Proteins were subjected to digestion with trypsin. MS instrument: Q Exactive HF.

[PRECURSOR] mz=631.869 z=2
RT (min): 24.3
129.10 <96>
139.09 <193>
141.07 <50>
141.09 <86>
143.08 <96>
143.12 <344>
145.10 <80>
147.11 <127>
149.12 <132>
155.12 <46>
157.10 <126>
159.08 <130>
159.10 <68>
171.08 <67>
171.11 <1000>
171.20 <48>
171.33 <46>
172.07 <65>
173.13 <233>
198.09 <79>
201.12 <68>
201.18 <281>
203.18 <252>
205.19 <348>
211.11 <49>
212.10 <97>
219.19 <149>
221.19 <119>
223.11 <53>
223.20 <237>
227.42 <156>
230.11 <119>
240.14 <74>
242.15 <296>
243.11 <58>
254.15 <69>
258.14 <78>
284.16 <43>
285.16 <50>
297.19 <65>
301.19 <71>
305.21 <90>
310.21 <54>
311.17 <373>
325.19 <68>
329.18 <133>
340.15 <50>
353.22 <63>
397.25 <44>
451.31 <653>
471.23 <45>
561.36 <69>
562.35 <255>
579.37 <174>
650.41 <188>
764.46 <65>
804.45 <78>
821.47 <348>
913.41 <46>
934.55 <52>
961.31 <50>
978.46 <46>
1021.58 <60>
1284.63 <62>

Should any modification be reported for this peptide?
Yes: an iTRAQ 8-plex tag on K10.

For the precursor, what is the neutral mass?
1261.723 Da, the result of (m/z minus 1.00728) times 2.

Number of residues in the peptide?
Its length is 10 residues.

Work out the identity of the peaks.
451.31: y1 +K(itraq8), 579.37: y2 +Q, 650.41: y3 +A, 764.46: y4 +N, 821.47: y5 +G, 934.55: y6 +I, 1021.58: y7 +S, 171.11: b2 +VA, 242.15: b3 +A, 329.18: b4 +S, 562.35: y2-NH3, 804.45: y5-NH3, 311.17: b4-H2O, 143.12: a2, 301.19: a4, 141.07: internal-AS-H2O, 143.08: internal-AA, 159.08: internal-AS, 172.07: internal-GN, 240.14: internal-SIG-H2O, 243.11: internal-GNA, 258.14: internal-SIG, 285.16: internal-IGN

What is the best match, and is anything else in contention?
VAASIGNAQK(itraq8)
Conf.: 99%

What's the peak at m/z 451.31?
The ion at m/z 451.31 is y1, corresponding to the last residue (K), charge 1+.

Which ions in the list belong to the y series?
y1, y2, y3, y4, y5, y6 and y7.

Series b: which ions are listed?
b2, b3 and b4.